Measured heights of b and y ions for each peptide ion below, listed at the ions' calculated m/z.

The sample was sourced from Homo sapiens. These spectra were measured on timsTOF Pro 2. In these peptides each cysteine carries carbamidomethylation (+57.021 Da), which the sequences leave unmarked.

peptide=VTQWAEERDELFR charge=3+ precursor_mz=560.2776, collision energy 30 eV
BEGIN PEAKS
> 435.271 36 "y3"
> 482.746 46 "y7(2+)"
> 547.267 54 "y8(2+)"
> 564.314 49 "y4"
> 582.786 97 "y9(2+)"
> 675.826 78 "y10(2+)"
> 679.341 16 "y5"
> 739.855 100 "y11(2+)"
> 790.379 40 "y12(2+)"
END PEAKS

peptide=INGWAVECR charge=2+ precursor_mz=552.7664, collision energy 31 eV
BEGIN PEAKS
> 228.134 5 "b2"
> 285.156 7 "b3"
> 335.150 10 "y2"
> 464.192 26 "y3"
> 471.235 3 "b4"
> 542.272 5 "b5"
> 563.261 41 "y4"
> 634.298 100 "y5"
> 641.341 4 "b6"
> 770.383 2 "b7"
> 820.377 16 "y6"
> 877.398 45 "y7"
> 930.414 1 "b8"
> 991.441 23 "y8"
END PEAKS

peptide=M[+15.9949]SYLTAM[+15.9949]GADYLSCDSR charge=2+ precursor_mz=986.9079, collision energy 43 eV
BEGIN PEAKS
> 377.178 100 "y3"
> 398.138 80 "b3"
> 511.222 85 "b4"
> 537.209 52 "y4"
> 612.270 79 "b5"
> 624.241 70 "y5"
> 683.307 50 "b6"
> 737.325 79 "y6"
> 830.342 83 "b7"
> 900.388 71 "y7"
> 958.401 59 "b9"
> 1015.415 41 "y8"
> 1073.428 31 "b10"
> 1236.491 37 "b11"
> 1349.575 62 "b12"
END PEAKS

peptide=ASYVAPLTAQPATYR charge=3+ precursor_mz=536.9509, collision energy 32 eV
BEGIN PEAKS
> 322.140 31 "b3"
> 338.182 43 "y2"
> 421.208 39 "b4"
> 439.230 30 "y3"
> 492.245 20 "b5"
> 510.267 22 "y4"
> 559.304 35 "y10(2+)"
> 589.298 32 "b6"
> 607.320 100 "y5"
> 702.382 43 "b7"
> 735.378 15 "y6"
> 803.430 27 "b8"
> 806.416 46 "y7"
> 907.463 33 "y8"
> 1020.547 19 "y9"
> 1117.600 22 "y10"
END PEAKS

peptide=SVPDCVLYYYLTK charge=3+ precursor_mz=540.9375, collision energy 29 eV
BEGIN PEAKS
> 524.308 35 "y4"
> 687.371 56 "y5"
> 717.852 100 "y11(2+)"
> 850.435 45 "y6"
> 963.519 57 "y7"
END PEAKS

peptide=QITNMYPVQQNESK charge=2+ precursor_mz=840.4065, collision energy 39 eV
BEGIN PEAKS
> 234.145 78 "y2"
> 343.198 77 "b3"
> 477.230 67 "y4"
> 588.281 47 "b5"
> 605.289 66 "y5"
> 733.348 38 "y6"
> 751.344 59 "b6"
> 832.416 43 "y7"
> 848.397 36 "b7"
> 929.469 100 "y8"
> 947.466 43 "b8"
> 1092.532 40 "y9"
> 1223.573 46 "y10"
> 1337.615 32 "y11"
> 1438.663 30 "y12"
END PEAKS

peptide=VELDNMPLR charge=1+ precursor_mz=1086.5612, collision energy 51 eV
BEGIN PEAKS
> 457.229 8 "b4"
> 516.296 67 "y4"
> 630.339 100 "y5"
> 702.313 85 "b6"
> 858.450 73 "y7"
END PEAKS